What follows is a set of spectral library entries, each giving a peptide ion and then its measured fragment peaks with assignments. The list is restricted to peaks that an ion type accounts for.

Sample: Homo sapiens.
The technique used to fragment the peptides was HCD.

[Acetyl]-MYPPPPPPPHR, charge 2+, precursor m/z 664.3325
{104.053, 39} (M immonium)
{110.071, 67} (H immonium)
{136.075, 892} (Y immonium)
{167.117, 131} (internal PP-28)
{175.119, 92} (y1)
{195.112, 268} (internal PP)
{233.127, 77} (internal YP-28)
{261.121, 59} (internal YP)
{302.170, 142} (y5(2+))
{337.120, 260} (b2)
{350.696, 372} (y6(2+))
{399.223, 765} (y7(2+))
{434.173, 100} (b3)
{447.749, 600} (y8(2+))
{496.275, 999} (y9(2+))
{506.282, 85} (y4)
{603.333, 218} (y5)
{683.357, 37} (y6-17)
{700.386, 364} (y6)
{797.437, 711} (y7)
{894.490, 818} (y8)
{991.543, 216} (y9)
Assignment confidence: 0.99

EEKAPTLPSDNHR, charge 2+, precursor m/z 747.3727
{175.119, 45} (y1)
{252.135, 161} (internal APT-18)
{270.145, 152} (internal APT)
{363.170, 107} (y6(2+))
{383.229, 53} (internal APTL)
{426.222, 108} (y3)
{440.215, 38} (b4-18)
{461.233, 36} (y8-18(2+))
{518.765, 37} (y9(2+))
{725.334, 999} (y6)
{838.420, 91} (y7)
{939.467, 96} (y8)
{1036.512, 121} (y9)
Assignment confidence: 0.99